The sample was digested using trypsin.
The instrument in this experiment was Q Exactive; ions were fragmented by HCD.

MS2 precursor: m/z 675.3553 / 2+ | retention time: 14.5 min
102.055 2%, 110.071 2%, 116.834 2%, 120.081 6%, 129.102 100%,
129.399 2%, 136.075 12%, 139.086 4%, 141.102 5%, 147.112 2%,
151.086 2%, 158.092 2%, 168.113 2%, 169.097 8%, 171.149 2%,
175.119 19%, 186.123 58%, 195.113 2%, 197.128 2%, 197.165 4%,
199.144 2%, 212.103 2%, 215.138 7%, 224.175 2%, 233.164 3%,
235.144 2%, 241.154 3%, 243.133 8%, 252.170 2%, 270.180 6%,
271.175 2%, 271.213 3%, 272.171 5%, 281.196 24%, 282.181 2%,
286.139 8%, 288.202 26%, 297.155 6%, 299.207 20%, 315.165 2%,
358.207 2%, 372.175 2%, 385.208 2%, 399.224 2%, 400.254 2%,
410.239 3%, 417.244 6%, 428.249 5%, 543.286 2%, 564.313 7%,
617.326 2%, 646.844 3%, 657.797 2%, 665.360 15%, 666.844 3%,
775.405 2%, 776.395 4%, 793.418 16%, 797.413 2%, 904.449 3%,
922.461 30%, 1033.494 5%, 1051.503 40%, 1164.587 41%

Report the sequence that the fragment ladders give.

Charge 2+ and m/z 675.3553 put the neutral mass of the precursor at 1348.696 Da.

y ladder, read from the C-terminal end, beginning with water plus a proton (19.018):
y1 175.119: +156.101 = R
y2 288.202: +113.083 = L/I
y3 417.244: +129.042 = E
y4 564.313: +147.069 = F
y5 665.360: +101.047 = T
y6 793.418: +128.058 = Q
y7 922.461: +129.043 = E
y8 1051.503: +129.042 = E
y9 1164.587: +113.084 = L/I
Subtract the last y ion from the whole peptide (MH+): 185.12 = a gap consistent with G + K

For the b series, read from the N-terminus and start from a proton (1.007):
b2 186.123: +185.116 = a gap consistent with G + K
b3 299.207: +113.084 = L/I
b4 428.249: +129.042 = E

What the steps support is [185.116]LEEQTFELR; they leave the rest open. L = Leu or Ile.

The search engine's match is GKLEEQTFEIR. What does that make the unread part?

- GK: calculated 185.116, observed 185.116
Calculated mass 1348.699 Da; observed 1348.696 Da.

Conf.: secure
Identified fragments: 102.055 -> immonium E, 120.081 -> immonium F, 158.092 -> y(1)-17, 168.113 -> b(2)-18, 169.097 -> b(2)-17, 175.119 -> y(1), 186.123 -> b(2), 215.138 -> internal-LE-28, 243.133 -> internal-LE, 271.175 -> y(2)-17, 271.213 -> a(3), 281.196 -> b(3)-18, 282.181 -> b(3)-17, 288.202 -> y(2), 299.207 -> b(3), 372.175 -> internal-LEE, 400.254 -> a(4), 410.239 -> b(4)-18, 417.244 -> y(3), 428.249 -> b(4), 564.313 -> y(4), 646.844 -> y(10)^2, 665.360 -> y(5), 666.844 -> precursor-17^2, 775.405 -> y(6)-18, 776.395 -> y(6)-17, 793.418 -> y(6), 904.449 -> y(7)-18, 922.461 -> y(7), 1033.494 -> y(8)-18, 1051.503 -> y(8), 1164.587 -> y(9)